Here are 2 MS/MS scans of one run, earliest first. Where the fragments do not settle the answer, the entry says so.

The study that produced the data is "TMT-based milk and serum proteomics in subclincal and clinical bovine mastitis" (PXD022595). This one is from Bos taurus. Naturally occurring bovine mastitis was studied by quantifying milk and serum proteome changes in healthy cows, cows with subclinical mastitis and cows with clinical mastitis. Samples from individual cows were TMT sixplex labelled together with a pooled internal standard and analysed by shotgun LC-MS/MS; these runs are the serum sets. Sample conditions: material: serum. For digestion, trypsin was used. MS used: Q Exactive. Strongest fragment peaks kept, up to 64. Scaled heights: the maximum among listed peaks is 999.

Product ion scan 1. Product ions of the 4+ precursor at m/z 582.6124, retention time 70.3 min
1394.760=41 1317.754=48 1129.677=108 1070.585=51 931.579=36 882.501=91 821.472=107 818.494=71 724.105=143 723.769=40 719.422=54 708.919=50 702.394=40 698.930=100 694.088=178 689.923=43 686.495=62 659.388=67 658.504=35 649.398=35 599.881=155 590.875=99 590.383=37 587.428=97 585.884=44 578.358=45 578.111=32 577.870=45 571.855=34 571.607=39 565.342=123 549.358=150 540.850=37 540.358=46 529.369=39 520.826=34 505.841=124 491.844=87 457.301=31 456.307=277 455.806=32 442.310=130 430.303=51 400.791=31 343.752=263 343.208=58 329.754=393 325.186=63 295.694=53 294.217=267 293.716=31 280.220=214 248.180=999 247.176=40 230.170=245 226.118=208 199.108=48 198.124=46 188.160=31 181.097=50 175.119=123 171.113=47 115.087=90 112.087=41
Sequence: none found

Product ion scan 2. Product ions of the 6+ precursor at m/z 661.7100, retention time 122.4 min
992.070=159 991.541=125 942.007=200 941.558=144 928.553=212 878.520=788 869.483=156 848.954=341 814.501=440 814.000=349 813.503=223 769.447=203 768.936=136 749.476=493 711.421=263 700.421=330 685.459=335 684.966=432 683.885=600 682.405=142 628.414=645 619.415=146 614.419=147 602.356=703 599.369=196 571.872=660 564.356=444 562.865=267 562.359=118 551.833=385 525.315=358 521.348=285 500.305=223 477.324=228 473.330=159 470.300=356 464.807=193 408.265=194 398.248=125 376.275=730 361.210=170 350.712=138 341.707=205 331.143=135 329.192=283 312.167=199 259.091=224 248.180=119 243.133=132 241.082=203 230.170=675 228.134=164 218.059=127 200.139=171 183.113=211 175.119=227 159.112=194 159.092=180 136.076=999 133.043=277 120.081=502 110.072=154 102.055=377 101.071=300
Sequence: (+229.16)-MPK(+229.16)IITILEEEVQVSVC(+57.02)GLYTYGK(+229.16)PVPGR selected as M+1, 0.98
Modifications: a TMT 6/10/11-plex tag on the N-terminus, a TMT 6/10/11-plex tag on K3, carbamidomethylation on C17 and a TMT 6/10/11-plex tag on K24 | Bond coverage: 20 of 28
Fragment annotation: immonium Q = 101.071; immonium E = 102.055; immonium C(cam) = 133.043; immonium Y = 136.076; y(1) = 175.119; int. VQ-CO = 200.139; int. C(+57.02)G = 218.059; int. VQ = 228.134; intact tag = 230.170; int. EE-H2O = 241.082; int. LE = 243.133; int. EE = 259.091; y(3)-NH3 = 312.167; y(3) = 329.192; int. C(+57.02)GL = 331.143; b(1) = 361.210; b(3)^2 = 408.265; b(4)^2 = 464.807; y(7)^2 = 470.300; b(5)^2 = 521.348; y(5) = 525.315; y(8)^2 = 551.833; b(6)-H2O^2 = 562.865; b(6)^2 = 571.872; y(9)^2 = 602.356; b(7)-H2O^2 = 619.415; b(7)^2 = 628.414; y(10)^2 = 683.885; b(9)^2 = 749.476; y(12)^2 = 768.936; b(10)^2 = 814.000; b(10)^2+i = 814.501; y(13)^2 = 848.954; b(11)^2 = 878.520; y(15)^2 = 942.007; y(16)^2 = 991.541